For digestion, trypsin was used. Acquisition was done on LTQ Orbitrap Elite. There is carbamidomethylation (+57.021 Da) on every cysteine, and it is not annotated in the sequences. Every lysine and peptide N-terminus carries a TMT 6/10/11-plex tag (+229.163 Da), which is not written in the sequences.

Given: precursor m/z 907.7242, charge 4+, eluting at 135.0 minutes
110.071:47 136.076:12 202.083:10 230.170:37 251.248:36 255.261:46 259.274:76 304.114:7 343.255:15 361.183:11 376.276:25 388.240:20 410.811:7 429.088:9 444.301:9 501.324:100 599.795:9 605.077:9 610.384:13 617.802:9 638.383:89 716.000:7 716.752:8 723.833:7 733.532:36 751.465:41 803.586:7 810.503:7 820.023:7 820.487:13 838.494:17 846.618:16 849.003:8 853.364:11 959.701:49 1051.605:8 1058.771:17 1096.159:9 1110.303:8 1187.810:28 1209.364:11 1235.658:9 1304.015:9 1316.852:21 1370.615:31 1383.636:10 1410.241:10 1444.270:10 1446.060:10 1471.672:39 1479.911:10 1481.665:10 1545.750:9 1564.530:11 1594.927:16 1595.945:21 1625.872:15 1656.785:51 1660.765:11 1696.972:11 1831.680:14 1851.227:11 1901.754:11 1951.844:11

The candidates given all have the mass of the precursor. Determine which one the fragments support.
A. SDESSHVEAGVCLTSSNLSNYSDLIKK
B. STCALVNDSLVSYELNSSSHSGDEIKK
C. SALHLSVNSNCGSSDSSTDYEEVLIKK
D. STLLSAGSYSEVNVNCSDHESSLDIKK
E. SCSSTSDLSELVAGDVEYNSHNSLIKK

Select C (SALHLSVNSNCGSSDSSTDYEEVLIKK).

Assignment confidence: very strong
Annotated peaks: 376.276: y1, 733.532: y2, 846.618: y3, 959.701: y4, 1058.771: y5, 1187.810: y6, 1316.852: y7, 1479.911: y8, 1594.927: y9, 388.240: b2, 501.324: b3, 638.383: b4, 751.465: b5, 838.494: b6, 1051.605: b8, 820.487: b6-18, 1235.658: b10-17, 610.384: a4, 810.503: a6, 202.083: NS internal, 304.114: STD internal, 110.071: imm. H, 136.076: imm. Y, 230.170: cleaved tag